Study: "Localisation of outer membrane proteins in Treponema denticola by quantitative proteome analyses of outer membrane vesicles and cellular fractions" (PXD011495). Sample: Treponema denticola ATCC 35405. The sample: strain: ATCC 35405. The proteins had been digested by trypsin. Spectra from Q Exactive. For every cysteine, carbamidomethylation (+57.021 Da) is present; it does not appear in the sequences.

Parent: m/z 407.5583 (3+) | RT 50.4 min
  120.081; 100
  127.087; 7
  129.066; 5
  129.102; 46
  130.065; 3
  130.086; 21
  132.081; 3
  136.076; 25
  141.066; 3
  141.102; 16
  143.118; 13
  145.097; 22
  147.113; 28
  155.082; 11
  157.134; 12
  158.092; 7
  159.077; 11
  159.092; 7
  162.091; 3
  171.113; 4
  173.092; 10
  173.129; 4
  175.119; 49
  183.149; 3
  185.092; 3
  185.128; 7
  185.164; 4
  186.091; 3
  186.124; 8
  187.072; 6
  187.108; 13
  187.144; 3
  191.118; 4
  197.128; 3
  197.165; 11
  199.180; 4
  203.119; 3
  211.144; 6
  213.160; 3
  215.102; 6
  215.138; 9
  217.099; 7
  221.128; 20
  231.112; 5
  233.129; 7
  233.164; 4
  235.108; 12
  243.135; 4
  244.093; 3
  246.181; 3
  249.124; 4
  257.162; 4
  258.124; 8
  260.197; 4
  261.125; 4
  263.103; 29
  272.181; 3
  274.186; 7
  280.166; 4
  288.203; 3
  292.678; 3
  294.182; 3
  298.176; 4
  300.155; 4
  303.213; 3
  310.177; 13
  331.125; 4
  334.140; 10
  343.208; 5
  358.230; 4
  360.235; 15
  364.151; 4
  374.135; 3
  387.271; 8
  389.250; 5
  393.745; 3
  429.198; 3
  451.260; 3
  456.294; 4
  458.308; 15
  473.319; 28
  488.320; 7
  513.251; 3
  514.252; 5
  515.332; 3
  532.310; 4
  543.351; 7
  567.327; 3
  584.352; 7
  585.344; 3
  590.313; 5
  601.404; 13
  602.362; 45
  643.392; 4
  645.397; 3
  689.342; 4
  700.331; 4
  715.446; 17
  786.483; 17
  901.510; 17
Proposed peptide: ATFDAIELGKR (confident)
PTMs: none
Molecular formula: C54H89N15O17
Calculated monoisotopic mass: 1219.6561 Da
Precursor error: -2.5 ppm
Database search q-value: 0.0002
Source protein: Flagellar hook-associated protein 1 (flgK, Q73K70)
Observed mass: 1219.653 Da
Order not fixed by the main ion series: A1-T2
Annotation: 120.08 = immonium F, 145.10 = a_2+, 155.08 = b_2-H2O+, 158.09 = y_1-NH3+, 173.09 = b_2+, 175.12 = y_1+, 292.68 = y_5-H2O++, 300.16 = internal DAI, 303.21 = y_2+, 334.14 = internal FDA, 343.21 = y_3-NH3+, 358.23 = y_6++, 360.24 = y_3+, 364.15 = internal TFD, 393.75 = y_7++, 429.20 = internal DAIE, 451.26 = y_8++, 456.29 = y_4-NH3+, 473.32 = y_4+, 584.35 = y_5-H2O+, 602.36 = y_5+, 715.45 = y_6+, 786.48 = y_7+, 901.51 = y_8+